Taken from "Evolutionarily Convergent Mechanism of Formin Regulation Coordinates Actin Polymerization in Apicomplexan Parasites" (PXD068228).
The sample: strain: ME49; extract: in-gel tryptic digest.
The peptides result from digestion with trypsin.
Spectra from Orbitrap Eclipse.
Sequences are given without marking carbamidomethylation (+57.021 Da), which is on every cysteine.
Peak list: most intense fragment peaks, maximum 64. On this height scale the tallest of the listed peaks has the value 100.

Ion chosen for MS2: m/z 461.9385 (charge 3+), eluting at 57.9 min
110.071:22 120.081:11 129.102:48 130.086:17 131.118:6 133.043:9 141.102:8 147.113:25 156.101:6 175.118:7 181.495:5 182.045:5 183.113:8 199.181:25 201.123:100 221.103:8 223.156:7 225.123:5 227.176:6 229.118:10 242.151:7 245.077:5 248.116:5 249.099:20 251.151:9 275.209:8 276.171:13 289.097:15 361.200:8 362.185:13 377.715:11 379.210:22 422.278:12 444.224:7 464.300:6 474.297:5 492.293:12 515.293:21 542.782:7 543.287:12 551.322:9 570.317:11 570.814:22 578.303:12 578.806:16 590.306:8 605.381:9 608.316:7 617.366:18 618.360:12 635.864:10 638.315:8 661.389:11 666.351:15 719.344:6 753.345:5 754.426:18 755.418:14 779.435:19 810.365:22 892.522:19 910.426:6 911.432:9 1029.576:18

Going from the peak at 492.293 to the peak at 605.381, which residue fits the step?
That is a gap of 113.088, so it matches leucine or isoleucine (L/I) (residue mass 113.084).

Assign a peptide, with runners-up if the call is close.
ILQHLIDEFKK
Estimated confidence: confident, 99%

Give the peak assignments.
110.071 = imm(H), 120.081 = imm(F), 129.102 = y1-H2O, 130.086 = y1-NH3, 147.113 = y1, 199.181 = a2, 227.176 = b2, 275.209 = y2, 379.210 = internal LQH, 422.278 = y3, 464.300 = a4, 492.293 = b4, 515.293 = y8++, 551.322 = y4, 570.317 = y9-H2O++, 570.814 = y9-NH3++, 605.381 = b5, 635.864 = y10++, 666.351 = y5, 779.435 = y6, 892.522 = y7, 1029.576 = y8

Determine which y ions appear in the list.
y1, y2, y3, y4, y5, y6, y7, y8 and y10.

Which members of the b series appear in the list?
b2, b4 and b5.

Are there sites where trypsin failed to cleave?
After K10; 1 in total.